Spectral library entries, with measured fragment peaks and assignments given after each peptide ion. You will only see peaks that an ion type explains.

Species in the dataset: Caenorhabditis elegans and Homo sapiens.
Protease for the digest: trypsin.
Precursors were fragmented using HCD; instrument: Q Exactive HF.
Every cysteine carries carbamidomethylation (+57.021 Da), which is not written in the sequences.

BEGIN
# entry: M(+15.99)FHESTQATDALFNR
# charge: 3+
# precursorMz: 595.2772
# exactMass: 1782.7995
mass,rel_int,Ion
175.120,870,y1
272.134,269,y2-NH3
288.119,290,int(ATD)
366.148,293,b6-H2O 2+
432.170,199,b3
436.232,999,y3
549.319,606,y4
561.209,256,b4
620.355,900,y5
731.282,357,b6-H2O
735.381,904,y6
836.430,452,y7
877.355,208,b7
END
P(correct): 99%

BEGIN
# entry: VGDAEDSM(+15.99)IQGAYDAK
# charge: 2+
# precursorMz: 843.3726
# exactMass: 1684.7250
mass,rel_int,Ion
129.102,536,a2
130.087,277,y1-NH3
136.076,244,Imm-Y
147.113,560,y1
157.098,289,b2
159.077,153,int(DA-CO)
173.091,98,int(AE-CO)
187.071,174,int(DA)
201.088,296,int(AE)
201.124,259,y2-NH3
218.151,775,y2
244.093,216,int(GDA)
245.079,130,int(ED)
272.124,999,b3
279.100,135,int(YD)
315.167,298,y3-H2O
316.114,299,int(DAE)
333.178,366,y3
343.162,256,b4
373.135,234,int(GDAE)
472.204,114,b5
496.240,416,y4
567.282,131,y5
624.300,815,y6
735.336,312,y7-NH3
752.354,386,y7
865.440,339,y8
948.476,155,y9-CH4SO
1012.472,218,y9
1035.507,212,y10-CH4SO
1099.508,275,y10
1150.535,292,y11-CH4SO
1214.539,235,y11
END
P(correct): 99%

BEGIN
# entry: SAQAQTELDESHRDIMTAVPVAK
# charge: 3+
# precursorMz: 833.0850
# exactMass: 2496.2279
mass,rel_int,Ion
172.108,50,int(AQ-CO)
197.129,132,int(VP)
200.104,176,int(AQ)
200.139,77,y2-H2O
218.150,370,y2
268.166,185,int(AVP)
287.135,347,b3
317.218,37,y3
328.160,55,int(QAQ)
341.145,36,b4-NH3
358.172,220,b4
414.271,999,y4
513.340,59,y5
712.884,63,y13 2+
777.408,68,y14 2+
834.916,50,y15 2+
835.419,57,y15 2+ M+1
891.463,111,y16 2+
948.437,52,b17-H2O 2+
955.982,87,y17 2+
984.455,44,b18-NH3 2+
992.953,47,b18 2+
1006.510,283,y18 2+
1042.481,42,b19 2+
1061.532,41,y19-H2O 2+
1062.027,114,y19-NH3 2+
1070.534,93,y19 2+
1097.535,42,y20-NH3 2+
1106.057,141,y20 2+
END
P(correct): 99%